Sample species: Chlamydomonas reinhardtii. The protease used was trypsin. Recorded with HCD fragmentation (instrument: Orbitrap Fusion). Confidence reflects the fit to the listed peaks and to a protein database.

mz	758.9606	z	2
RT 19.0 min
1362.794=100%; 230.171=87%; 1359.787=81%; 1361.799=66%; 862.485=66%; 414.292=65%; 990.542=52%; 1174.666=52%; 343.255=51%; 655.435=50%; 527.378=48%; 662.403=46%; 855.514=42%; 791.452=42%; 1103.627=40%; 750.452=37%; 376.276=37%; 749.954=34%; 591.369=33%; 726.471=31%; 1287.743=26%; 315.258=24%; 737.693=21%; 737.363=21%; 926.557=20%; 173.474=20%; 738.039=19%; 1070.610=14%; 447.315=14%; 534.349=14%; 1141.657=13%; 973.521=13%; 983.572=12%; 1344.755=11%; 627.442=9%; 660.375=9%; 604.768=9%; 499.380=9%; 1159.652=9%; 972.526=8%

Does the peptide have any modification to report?
Yes, the following: a TMT 6/10/11-plex tag on the N-terminus and a TMT 6/10/11-plex tag on K11.

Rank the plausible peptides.
1) [+229.1629]-LALQAEAGSAK[+229.1629], 99%

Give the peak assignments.
230.171 -> cleaved tag, 315.258 -> a1, 343.255 -> b1, 376.276 -> y1, 414.292 -> b2, 447.315 -> y2, 499.380 -> a3, 527.378 -> b3, 534.349 -> y3, 591.369 -> y4, 627.442 -> a4, 655.435 -> b4, 662.403 -> y5, 726.471 -> b5, 749.954 -> precursor-18^2+, 750.452 -> precursor-17^2+, 791.452 -> y6, 855.514 -> b6, 862.485 -> y7, 926.557 -> b7, 972.526 -> y8-18, 973.521 -> y8-17, 983.572 -> b8, 990.542 -> y8, 1070.610 -> b9, 1103.627 -> y9, 1141.657 -> b10, 1174.666 -> y10